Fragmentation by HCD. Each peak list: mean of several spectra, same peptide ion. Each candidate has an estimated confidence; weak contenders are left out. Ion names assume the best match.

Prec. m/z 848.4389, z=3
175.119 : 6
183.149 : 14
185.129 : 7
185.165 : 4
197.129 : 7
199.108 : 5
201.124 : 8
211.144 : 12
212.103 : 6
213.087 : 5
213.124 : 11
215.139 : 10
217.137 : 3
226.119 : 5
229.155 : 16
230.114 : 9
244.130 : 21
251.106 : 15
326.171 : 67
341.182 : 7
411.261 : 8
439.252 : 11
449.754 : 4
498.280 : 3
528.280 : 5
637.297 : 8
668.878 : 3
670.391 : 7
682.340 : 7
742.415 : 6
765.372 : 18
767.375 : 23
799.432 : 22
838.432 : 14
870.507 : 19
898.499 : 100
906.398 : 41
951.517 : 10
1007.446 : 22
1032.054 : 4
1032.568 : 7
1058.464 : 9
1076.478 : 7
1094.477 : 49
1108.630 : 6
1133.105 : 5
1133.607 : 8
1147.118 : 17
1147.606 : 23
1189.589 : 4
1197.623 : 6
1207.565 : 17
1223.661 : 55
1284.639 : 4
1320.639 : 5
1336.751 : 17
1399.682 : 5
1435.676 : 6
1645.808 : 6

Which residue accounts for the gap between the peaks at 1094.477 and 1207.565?
Subtraction gives 113.088, which matches the residue mass of leucine or isoleucine (L/I) (113.084).

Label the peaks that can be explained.
b8 = 898.499, internal PID = 326.171, b11 = 1223.661, y10 = 1094.477, y8 = 906.398, b7 = 799.432, y9 = 1007.446, a8 = 870.507, b12 = 1336.751, y11 = 1207.565, y2 = 251.106, internal PI-CO = 183.149, internal PI = 211.144, internal PIDI = 439.252, internal LT = 215.139, internal IS = 201.124, y5 = 637.297, b19 2+ M+1 = 1032.568, y10-H2O = 1076.478, internal VP = 197.129, b10 = 1108.630, y15 = 1645.808, b6 = 742.415, b22 2+ = 1197.623, y13 = 1435.676, internal PD = 213.087, y12 = 1320.639, b4 = 528.280, b19 2+ = 1032.054, b8 2+ = 449.754, b12 2+ = 668.878, b9 2+ = 498.280

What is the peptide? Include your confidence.
RIEELTGVPIDIISTGPDRTETM
Confidence: firm, 99%

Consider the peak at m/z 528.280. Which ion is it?
For m/z 528.280, the assignment is b4: the first 4 residues (RIEE), charge 1+.